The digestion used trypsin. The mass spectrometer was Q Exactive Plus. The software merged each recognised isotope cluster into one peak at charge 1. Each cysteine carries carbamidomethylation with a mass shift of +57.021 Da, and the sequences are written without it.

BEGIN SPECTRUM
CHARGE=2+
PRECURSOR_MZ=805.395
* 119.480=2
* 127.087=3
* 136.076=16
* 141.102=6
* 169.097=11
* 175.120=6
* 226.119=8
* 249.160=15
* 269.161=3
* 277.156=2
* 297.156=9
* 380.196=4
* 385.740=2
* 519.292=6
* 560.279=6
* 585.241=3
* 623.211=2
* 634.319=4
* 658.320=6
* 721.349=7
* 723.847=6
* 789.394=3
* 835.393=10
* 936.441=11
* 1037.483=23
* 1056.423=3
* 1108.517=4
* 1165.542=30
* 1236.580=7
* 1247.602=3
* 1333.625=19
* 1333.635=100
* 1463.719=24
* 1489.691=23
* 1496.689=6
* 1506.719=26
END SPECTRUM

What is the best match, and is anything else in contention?
LYPAGATTNSDSGVTR (high, 99%)

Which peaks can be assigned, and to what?
175.120 [y1], 519.292 [y5], 634.319 [y6], 721.349 [y7], 835.393 [y8], 936.441 [y9], 1037.483 [y10], 1108.517 [y11], 1165.542 [y12], 1236.580 [y13], 1333.635 [y14], 1496.689 [y15], 277.156 [b2], 658.320 [y14-H2O++], 249.160 [a2], 141.102 [internal PA-CO], 169.097 [internal PA], 226.119 [internal PAG], 297.156 [internal PAGA], 136.076 [immonium Y]

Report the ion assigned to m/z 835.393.
Ion y8 is the peak at m/z 835.393: the last 8 residues (NSDSGVTR), charge 1+.

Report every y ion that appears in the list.
y1, y5, y6, y7, y8, y9, y10, y11, y12, y13, y14 and y15.

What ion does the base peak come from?
Assignment for m/z 1333.635: y14, i.e. the last 14 residues (PAGATTNSDSGVTR), charge 1+.